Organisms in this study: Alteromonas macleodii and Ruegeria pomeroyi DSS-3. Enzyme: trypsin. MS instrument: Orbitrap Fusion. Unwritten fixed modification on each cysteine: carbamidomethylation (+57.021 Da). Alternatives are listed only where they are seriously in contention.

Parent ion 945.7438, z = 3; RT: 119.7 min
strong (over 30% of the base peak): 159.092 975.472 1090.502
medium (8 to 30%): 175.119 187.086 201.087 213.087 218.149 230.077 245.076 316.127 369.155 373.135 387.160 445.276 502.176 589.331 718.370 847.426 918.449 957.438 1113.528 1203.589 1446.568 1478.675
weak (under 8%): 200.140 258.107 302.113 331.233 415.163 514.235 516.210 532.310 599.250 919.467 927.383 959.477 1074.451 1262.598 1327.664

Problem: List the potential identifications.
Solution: EAWETGDGVEGAEDWLDGAEEGSNLAK - secure

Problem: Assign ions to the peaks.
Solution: y2 218.149; y3 331.233; y4 445.276; y5 532.310; y6 589.331; y7 718.370; y8 847.426; y9 918.449; y10 975.472; y11 1090.502; y12 1203.589; b2 201.087; b3 387.160; b4 516.210; b10 1074.451; b14 1446.568; y2-H2O 200.140; b3-H2O 369.155; b5-H2O 599.250; b9-H2O 927.383; int. GDG 230.077; int. ED 245.076; int. EGA 258.107; int. DW 302.113; int. WE 316.127; int. GAED 373.135; imm. W 159.092